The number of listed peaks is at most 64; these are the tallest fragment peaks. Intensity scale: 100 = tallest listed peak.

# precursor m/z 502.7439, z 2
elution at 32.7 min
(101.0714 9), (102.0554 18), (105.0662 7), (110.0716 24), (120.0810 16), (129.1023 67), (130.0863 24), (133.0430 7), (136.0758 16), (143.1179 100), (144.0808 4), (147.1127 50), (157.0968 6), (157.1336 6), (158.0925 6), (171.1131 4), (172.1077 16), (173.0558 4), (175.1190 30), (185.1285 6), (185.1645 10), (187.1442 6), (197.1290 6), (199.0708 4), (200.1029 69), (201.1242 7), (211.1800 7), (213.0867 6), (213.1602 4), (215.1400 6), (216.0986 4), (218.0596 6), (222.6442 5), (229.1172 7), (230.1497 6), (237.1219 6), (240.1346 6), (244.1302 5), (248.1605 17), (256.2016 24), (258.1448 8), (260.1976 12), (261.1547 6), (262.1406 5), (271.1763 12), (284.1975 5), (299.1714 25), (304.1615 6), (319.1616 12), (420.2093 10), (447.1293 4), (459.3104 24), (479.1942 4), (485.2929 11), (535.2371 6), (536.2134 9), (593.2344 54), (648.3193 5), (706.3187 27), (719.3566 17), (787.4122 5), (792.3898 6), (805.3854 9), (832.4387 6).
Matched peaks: 147.11 y1, 262.14 y2, 319.16 y3, 479.19 y4, 536.21 y5, 593.23 y6, 706.32 y7, 805.39 y8, 200.10 b2, 299.17 b3, 129.10 y1-H2O, 130.09 y1-NH3, 244.13 y2-H2O, 172.11 a2, 271.18 a3, 133.04 imm C(cam)
Best match: (+43.01)-GVVLGGC(+57.02)GDK
Match confidence: 99%
Modified residues: carbamylation on the N-terminus and carbamidomethylation on C7; Chemical formula: C40H69N13O15S; Bond coverage: 8 of 9; Protein match: 4-aminobutyrate aminotransferase, mitochondrial (ABAT, P80404); Position in protein: 461-470

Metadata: Sample: Homo sapiens. Conditions of this sample: material: liver tissue; method: LC-MS/MS, Q Exactive HF. Peptides were generated by digestion with trypsin. Precursor fragmentation: HCD.